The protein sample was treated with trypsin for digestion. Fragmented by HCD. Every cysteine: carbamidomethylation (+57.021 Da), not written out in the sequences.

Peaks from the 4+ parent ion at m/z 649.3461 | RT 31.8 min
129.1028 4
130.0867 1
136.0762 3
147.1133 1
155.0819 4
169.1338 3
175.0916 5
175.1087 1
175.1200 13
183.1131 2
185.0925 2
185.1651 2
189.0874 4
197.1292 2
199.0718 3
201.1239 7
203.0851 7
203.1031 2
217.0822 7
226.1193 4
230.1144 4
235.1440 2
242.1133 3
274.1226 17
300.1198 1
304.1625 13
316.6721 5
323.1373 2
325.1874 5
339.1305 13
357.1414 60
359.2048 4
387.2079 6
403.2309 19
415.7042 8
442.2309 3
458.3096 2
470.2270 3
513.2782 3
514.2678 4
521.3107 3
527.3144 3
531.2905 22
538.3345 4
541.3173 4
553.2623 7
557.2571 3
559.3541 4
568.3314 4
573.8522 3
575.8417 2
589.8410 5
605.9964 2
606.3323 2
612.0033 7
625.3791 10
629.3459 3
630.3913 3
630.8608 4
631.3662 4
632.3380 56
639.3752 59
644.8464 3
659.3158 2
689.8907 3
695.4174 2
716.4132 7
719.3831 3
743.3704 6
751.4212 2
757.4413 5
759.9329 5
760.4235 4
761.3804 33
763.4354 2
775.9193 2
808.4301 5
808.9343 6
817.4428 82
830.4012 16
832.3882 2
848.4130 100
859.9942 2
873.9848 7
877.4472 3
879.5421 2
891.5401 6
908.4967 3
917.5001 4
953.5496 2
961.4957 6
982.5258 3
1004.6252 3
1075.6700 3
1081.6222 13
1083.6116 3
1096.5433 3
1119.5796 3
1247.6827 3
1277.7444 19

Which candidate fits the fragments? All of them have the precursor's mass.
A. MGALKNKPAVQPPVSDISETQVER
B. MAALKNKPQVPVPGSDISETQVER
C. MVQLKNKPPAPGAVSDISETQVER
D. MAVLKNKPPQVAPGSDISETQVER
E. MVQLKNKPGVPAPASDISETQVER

B, which is MAALKNKPQVPVPGSDISETQVER.

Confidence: very strong, 99%
Fragment annotation: y1 175.1200; y2 304.1625; y3 403.2309; y4 531.2905; y5 632.3380; y5++ 316.6721; y6 761.3804; y7 848.4130; y8 961.4957; y12++ 659.3158; b2 203.0851; b3 274.1226; b4 387.2079; b6 629.3459; b7 757.4413; b10 1081.6222; b10++ 541.3173; b11++ 589.8410; b12 1277.7444; b12++ 639.3752; b14++ 716.4132; b15++ 759.9329; b16++ 817.4428; b17++ 873.9848; b18++ 917.5001; b18+++ 612.0033; y4-H2O 513.2782; y4-NH3 514.2678; y6-H2O 743.3704; y7-H2O 830.4012; y7-H2O++ 415.7042; b12-NH3++ 630.8608; b15-NH3++ 751.4212; b16-H2O++ 808.4301; b16-NH3++ 808.9343; b18-H2O++ 908.4967; a2 175.0916; p-H2O++++ 644.8464; PG internal 155.0819; VP-CO internal 169.1338; IS-H2O internal 183.1131; SE-CO internal 189.0874; VP internal 197.1292; SE-H2O internal 199.0718; IS internal 201.1239; SE internal 217.0822; PQ internal 226.1193; TQ internal 230.1144; PGS internal 242.1133; PQV internal 325.1874; PGSD internal 357.1414; PGSDI internal 470.2270; PQVPV internal 521.3107; PVPGSD internal 553.2623; PGSDIS internal 557.2571; b12-NH3++ 13C 631.3662